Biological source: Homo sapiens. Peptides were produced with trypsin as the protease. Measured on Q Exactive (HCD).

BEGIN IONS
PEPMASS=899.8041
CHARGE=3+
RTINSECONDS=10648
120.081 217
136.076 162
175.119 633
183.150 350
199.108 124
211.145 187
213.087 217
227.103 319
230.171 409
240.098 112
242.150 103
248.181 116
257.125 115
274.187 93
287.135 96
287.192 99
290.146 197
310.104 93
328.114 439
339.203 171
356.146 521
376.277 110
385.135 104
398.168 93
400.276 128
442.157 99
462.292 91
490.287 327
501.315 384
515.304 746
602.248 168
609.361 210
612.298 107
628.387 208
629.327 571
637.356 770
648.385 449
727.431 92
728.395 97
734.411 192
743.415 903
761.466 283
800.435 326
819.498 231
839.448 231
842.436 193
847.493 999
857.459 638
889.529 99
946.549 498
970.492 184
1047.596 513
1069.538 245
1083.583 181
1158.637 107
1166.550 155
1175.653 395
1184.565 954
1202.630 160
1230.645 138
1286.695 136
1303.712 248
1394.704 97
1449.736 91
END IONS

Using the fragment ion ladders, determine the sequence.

Precursor (3+) at m/z 899.8041: neutral mass 2696.390 Da.

The y ladder begins at 19.018 (water plus a proton) and is read from the C-terminus:
y1 175.119: +156.101 = R
y2 274.187: +99.068 = V
y? 501.315: +227.128 = perhaps A + R, or L/I + N, or Q + V (order unknown)
y? 648.385: +147.070 = F
y? 761.466: +113.081 = L/I
y? 889.529: +128.063 = Q
y? 946.549: +57.020 = G
y? 1047.596: +101.047 = T
y? 1175.653: +128.057 = Q
y? 1303.712: +128.059 = Q
Delta (MH+ - last y): 1393.69 = a gap of unknown composition

The b series is read from the N-terminus and starts from a proton (1.007):
b1 287.192: +286.185 = G with the terminal +229.16
b2 400.276: +113.084 = L/I
b3 515.304: +115.028 = D
b4 628.387: +113.083 = L/I
b5 743.415: +115.028 = tentatively D
b6 800.435: +57.020 = G
b7 857.459: +57.024 = G
b9 1069.538: +212.079 = perhaps D + P (order unknown)
b10 1184.565: +115.027 = D
b12 1394.704: +210.139 = perhaps L/I + P (order unknown)

From these steps alone: [+229.1629]-GLDL[gap 115.028]GG[gap 212.079]D[gap 210.139]QQTGQLF[gap 227.128]VR. Read L as L or I.

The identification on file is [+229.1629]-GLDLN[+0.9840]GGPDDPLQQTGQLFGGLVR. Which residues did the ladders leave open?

115.028 = N[+0.9840] (calculated 115.027)
212.079 = PD (calculated 212.080)
210.139 = PL (calculated 210.137)
227.128 = GGL (calculated 227.127)
Peptide mass: 2696.397 Da (calculated).

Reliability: near certain, 99%
Fragment annotation:
  120.081 imm. F
  175.119 y1
  183.150 int(PL-CO)
  211.145 int(PL)
  213.087 int(PD)
  230.171 tag ion
  242.150 int(LQ)
  257.125 int(QQ)
  274.187 y2
  287.135 int(QTG)
  287.192 b1
  328.114 int(PDD)
  339.203 int(PLQ)
  385.135 int(GPDD)
  400.276 b2
  501.315 y5
  515.304 b3
  628.387 b4
  648.385 y6
  743.415 b5
  761.466 y7
  800.435 b6
  839.448 b7-H2O
  857.459 b7
  889.529 y8
  946.549 y9
  1047.596 y10
  1069.538 b9
  1158.637 y11-NH3
  1166.550 b10-H2O
  1175.653 y11
  1184.565 b10
  1286.695 y12-NH3
  1303.712 y12
  1394.704 b12